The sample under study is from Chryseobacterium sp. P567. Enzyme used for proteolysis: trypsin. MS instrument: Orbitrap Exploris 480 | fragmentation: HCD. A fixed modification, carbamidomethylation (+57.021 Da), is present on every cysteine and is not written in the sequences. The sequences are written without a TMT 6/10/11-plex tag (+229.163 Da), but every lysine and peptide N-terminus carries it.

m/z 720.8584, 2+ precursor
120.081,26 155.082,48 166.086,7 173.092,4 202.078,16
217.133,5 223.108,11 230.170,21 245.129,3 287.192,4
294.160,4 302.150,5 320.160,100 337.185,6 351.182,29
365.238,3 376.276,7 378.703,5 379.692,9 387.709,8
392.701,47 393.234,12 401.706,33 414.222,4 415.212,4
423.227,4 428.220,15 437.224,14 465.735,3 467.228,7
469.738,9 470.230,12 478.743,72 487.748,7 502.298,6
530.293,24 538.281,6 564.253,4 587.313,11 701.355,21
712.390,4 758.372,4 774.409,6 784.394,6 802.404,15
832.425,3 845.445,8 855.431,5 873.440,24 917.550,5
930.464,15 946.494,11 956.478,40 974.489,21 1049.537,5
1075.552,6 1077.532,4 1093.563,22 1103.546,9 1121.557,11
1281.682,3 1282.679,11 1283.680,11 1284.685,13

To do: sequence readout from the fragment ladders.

The neutral mass is 1439.702 Da for the 2+ precursor at m/z 720.8584.

The y-ion series, read from the C-terminus, with a start of 19.018 (water plus a proton):
y1 166.086: +147.068 = F
y2 223.108: +57.022 = G
y3 320.160: +97.052 = P
y4 467.228: +147.068 = F
From the last y ion to the intact peptide (MH+): 973.48 = a stretch that the mass alone does not identify

b ladder from the N-terminus, baseline proton = 1.007:
b1 393.234: +392.227 = Y with the terminal +229.16
b2 530.293: +137.059 = H
b3 587.313: +57.020 = G
b4 701.355: +114.042 = N
b5 802.404: +101.049 = T
b6 873.440: +71.036 = A
b7 974.489: +101.049 = T
b8 1121.557: +147.068 = F
The last b ion falls 301.14 short of MH+ minus water, which corresponds to a stretch that the mass alone does not identify

The peptide assignment is YHGNTATFPGF, for which the calculated mass is 1439.704 Da.

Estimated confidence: 99%
Identified fragments:
| m/z | ion |
|---|---|
| 120.081 | imm. F |
| 155.082 | int PG |
| 166.086 | y1 |
| 173.092 | int TA |
| 217.133 | int FP-CO |
| 223.108 | y2 |
| 230.170 | intact tag |
| 245.129 | int FP |
| 302.150 | y3-H2O |
| 320.160 | y3 |
| 365.238 | a1 |
| 392.701 | b5-H2O^2+ |
| 393.234 | b1 |
| 401.706 | b5^2+ |
| 428.220 | b6-H2O^2+ |
| 437.224 | b6^2+ |
| 467.228 | y4 |
| 478.743 | b7-H2O^2+ |
| 487.748 | b7^2+ |
| 502.298 | a2 |
| 530.293 | b2 |
| 587.313 | b3 |
| 701.355 | b4 |
| 774.409 | a5 |
| 784.394 | b5-H2O |
| 802.404 | b5 |
| 845.445 | a6 |
| 855.431 | b6-H2O |
| 873.440 | b6 |
| 946.494 | a7 |
| 956.478 | b7-H2O |
| 974.489 | b7 |
| 1093.563 | a8 |
| 1103.546 | b8-H2O |
| 1121.557 | b8 |